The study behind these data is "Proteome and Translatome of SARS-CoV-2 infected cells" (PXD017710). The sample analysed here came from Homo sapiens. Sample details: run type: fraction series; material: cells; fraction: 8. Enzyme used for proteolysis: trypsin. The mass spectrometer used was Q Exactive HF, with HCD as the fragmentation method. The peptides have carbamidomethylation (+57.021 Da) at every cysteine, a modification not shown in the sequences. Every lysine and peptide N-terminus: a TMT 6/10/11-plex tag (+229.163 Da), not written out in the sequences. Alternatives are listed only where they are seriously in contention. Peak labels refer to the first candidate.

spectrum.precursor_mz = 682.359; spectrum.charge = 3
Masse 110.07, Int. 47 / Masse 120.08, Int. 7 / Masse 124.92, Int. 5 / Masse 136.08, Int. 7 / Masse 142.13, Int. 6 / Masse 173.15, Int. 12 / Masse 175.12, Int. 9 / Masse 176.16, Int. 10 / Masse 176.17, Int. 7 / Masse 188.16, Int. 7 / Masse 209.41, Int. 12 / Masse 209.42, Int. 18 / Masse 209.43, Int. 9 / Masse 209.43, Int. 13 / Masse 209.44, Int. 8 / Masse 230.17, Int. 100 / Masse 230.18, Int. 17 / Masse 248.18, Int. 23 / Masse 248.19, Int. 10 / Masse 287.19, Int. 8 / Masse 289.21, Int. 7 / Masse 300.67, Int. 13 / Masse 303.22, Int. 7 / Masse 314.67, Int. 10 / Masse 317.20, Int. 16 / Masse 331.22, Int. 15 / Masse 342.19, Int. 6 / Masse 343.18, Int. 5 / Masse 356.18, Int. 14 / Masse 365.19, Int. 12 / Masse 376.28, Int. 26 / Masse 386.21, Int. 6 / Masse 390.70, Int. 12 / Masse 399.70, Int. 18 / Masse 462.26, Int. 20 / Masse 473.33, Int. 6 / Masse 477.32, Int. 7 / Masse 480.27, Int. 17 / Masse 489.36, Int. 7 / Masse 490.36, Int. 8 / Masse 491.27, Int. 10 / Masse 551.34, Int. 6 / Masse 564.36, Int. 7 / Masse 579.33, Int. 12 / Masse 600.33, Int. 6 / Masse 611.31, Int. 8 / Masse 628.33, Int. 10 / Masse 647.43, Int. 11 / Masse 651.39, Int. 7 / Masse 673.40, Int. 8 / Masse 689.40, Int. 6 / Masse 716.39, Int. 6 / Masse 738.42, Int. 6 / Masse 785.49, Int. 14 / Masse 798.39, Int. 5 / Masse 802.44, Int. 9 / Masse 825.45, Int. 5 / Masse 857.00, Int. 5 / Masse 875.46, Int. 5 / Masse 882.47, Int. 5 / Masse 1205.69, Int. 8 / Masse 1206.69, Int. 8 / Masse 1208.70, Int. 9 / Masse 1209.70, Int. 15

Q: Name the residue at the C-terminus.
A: Lysine, symbol K.

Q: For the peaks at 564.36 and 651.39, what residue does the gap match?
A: gap=87.03; residue=serine (S); residue mass=87.03

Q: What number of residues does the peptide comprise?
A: The peptide is 16 residues long.

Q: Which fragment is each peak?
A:
376.28 → y1
477.32 → y2
564.36 → y3
651.39 → y4
738.42 → y5
825.45 → y6
882.47 → y7
317.20 → b1
491.27 → b3
628.33 → b4
314.67 → b4++
365.19 → b5++
356.18 → b5-H2O++
798.39 → b6-H2O
399.70 → b6-H2O++
289.21 → a1
600.33 → a4
110.07 → immonium H
120.08 → immonium F
230.17 → cleaved tag

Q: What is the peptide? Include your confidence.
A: SSSHTSLFSGSSSSTK
Posterior probability: 99%
Other candidates: none found

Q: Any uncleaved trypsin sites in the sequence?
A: No missed sites.

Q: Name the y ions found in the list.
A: y1, y2, y3, y4, y5, y6 and y7.

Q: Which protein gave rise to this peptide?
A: Protein WWC2 (WWC2, Q6AWC2), residues 143 to 158.